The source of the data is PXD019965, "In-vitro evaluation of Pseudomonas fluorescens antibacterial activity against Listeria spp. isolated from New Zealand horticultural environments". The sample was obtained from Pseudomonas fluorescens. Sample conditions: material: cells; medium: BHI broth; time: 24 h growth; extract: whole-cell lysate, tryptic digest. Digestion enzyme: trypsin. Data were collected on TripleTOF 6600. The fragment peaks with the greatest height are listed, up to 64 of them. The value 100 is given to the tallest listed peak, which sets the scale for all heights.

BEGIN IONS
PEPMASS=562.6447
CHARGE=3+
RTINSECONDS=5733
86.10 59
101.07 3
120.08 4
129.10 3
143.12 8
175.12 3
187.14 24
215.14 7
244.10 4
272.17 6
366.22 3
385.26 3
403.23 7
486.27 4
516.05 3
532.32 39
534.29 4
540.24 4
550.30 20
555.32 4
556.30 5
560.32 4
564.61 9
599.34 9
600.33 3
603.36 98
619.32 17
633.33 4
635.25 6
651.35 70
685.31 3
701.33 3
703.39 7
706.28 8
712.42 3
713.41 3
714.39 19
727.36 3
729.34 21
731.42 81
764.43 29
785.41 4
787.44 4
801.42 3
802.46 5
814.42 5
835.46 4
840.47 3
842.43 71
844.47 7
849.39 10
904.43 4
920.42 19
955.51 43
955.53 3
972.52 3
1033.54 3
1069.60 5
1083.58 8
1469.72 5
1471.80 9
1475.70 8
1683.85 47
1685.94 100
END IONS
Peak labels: 175.12 -> y1+ | 272.17 -> y2+ | 385.26 -> y3+ | 532.32 -> y4+ | 603.36 -> y5+ | 731.42 -> y6+ | 244.10 -> b2+ | 729.34 -> b6+ | 842.43 -> b7+ | 955.51 -> b8+ | 1083.58 -> b9+ | 651.35 -> b11++ | 714.39 -> y6-NH3+ | 1069.60 -> y9-NH3+ | 713.41 -> y12-NH3++ | 86.10 -> imm(L/I) | 120.08 -> imm(F)
Peptide candidates:
1. DQIKDEIIQAFLPR, probability 50%
2. DQLKDEIIQAFLPR, probability 50%
Neutral mass: 1684.912 Da